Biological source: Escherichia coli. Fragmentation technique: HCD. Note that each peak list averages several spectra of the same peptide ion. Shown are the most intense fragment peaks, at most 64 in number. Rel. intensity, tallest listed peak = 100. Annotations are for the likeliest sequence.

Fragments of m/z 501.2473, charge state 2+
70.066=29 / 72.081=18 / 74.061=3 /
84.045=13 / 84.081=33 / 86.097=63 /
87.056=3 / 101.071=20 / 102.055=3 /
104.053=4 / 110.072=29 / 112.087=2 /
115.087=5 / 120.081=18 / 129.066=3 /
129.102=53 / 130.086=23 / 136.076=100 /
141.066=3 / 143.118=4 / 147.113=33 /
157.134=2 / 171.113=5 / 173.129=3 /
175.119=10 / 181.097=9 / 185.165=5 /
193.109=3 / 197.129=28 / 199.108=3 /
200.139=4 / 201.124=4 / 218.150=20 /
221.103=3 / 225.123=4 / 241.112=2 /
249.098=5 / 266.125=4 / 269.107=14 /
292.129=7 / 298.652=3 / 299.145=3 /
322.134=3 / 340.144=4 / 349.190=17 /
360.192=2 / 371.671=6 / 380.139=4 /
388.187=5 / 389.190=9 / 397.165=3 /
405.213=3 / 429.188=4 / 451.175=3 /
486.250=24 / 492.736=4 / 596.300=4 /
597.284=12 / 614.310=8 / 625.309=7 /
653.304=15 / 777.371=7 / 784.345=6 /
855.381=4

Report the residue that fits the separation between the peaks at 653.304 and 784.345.
Measured gap 131.041 versus residue mass 131.040: a match to methionine (M).

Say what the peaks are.
y1: 147.113
y2: 218.150
y3: 349.190
y4: 486.250
y5: 614.310
y6: 777.371
y6(2+): 389.190
b2: 225.123
b3: 388.187
b5: 653.304
b6: 784.345
b7: 855.381
y1-H2O: 129.102
y1-NH3: 130.086
y2-H2O: 200.139
y2-NH3: 201.124
y5-NH3: 597.284
y5-NH3(2+): 299.145
a1: 84.045
a2: 197.129
a3: 360.192
a5: 625.309
parent-NH3(2+): 492.736
internal HM-CO: 241.112
internal QH: 266.125
internal HM: 269.107
internal YQ: 292.129
internal HMA: 340.144
internal QHM: 397.165
internal LYQ: 405.213
internal YQH: 429.188
immonium K-NH3: 84.081
immonium L/I: 86.097
immonium Q: 101.071
immonium M: 104.053
immonium H: 110.072
immonium Y: 136.076

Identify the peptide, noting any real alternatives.
Q[Gln->pyro-Glu]LYQHMAK
Confidence: 99%
Lower-ranked matches: none

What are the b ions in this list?
b2, b3, b5, b6 and b7.

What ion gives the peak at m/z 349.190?
Ion y3 is the peak at m/z 349.190: the last 3 residues (MAK), charge 1+.

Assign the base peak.
The m/z 136.076 peak is immonium Y, meaning the immonium ion of tyrosine.